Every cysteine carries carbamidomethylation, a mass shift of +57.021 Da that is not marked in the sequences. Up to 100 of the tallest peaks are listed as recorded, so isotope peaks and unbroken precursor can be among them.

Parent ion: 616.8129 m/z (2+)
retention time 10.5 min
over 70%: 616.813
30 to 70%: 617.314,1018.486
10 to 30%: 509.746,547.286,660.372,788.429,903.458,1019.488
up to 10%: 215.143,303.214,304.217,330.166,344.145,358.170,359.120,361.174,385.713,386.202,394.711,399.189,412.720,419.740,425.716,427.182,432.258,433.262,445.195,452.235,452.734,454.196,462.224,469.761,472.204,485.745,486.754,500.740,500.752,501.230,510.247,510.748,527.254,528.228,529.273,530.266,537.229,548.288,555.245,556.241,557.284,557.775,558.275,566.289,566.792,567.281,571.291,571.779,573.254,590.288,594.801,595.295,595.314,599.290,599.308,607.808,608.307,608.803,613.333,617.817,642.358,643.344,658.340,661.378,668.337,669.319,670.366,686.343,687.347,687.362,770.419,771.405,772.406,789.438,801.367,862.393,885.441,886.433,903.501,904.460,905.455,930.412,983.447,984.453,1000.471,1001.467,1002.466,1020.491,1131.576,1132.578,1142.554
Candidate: TLDDQIDEKR
Posterior probability: 99%
Mods: none; Molecular formula: C50H85N15O21; Precursor error: +5.5 ppm; Backbone bonds with an ion: 8 of 9; Residues whose order the peaks leave open: K9-R10
Peak annotations: y2 303.21, y3 432.26, y4 547.29, y5 660.37, y6 788.43, y7 903.46, y7(2+) 452.24, y8 1018.49, y8(2+) 509.75, y9 1131.58, y9(2+) 566.29, b2 215.14, b3 330.17, b4 445.20, b5 573.25, b6 686.34, b7 801.37, b8 930.41, y4-H2O 529.27, y5-H2O 642.36, y5-NH3 643.34, y6-H2O 770.42, y6-NH3 771.41, y6-H2O(2+) 385.71, y6-NH3(2+) 386.20, y7-H2O 885.44, y7-NH3 886.43, y8-H2O 1000.47, y8-NH3 1001.47, y8-H2O(2+) 500.74, y8-NH3(2+) 501.23, y9-H2O(2+) 557.28, y9-NH3(2+) 557.78, b4-H2O 427.18, b5-H2O 555.25, b6-NH3 669.32, a6 658.34, p-H2O(2+) 607.81, p(2+) 616.81, int(LDD) 344.15, int(DDQ) 359.12, int(LDDQ) 472.20, y2 M+1 304.22, y3 M+1 433.26, y8(2+) M+1 510.25, y8(2+) M+2 510.75, y4 M+1 548.29, y9(2+) M+1 566.79, p-H2O(2+) M+1 608.31, p-H2O(2+) M+2 608.80, p(2+) M+1 617.31, p(2+) M+2 617.82, y5 M+1 661.38, b6 M+1 687.35, y6-NH3 M+1 772.41, y6 M+1 789.44, y7 M+1 904.46, y8-NH3 M+1 1002.47, y8 M+1 1019.49, y8 M+2 1020.49, y9 M+1 1132.58

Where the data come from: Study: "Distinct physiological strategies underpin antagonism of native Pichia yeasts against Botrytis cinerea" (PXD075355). The study covers Pichia kudriavzevii and Pichia kluyveri. Experimental condition: material: cells from culture; treatment: mono-culture. Protease used: trypsin. Tandem mass spectra were obtained on timsTOF Pro.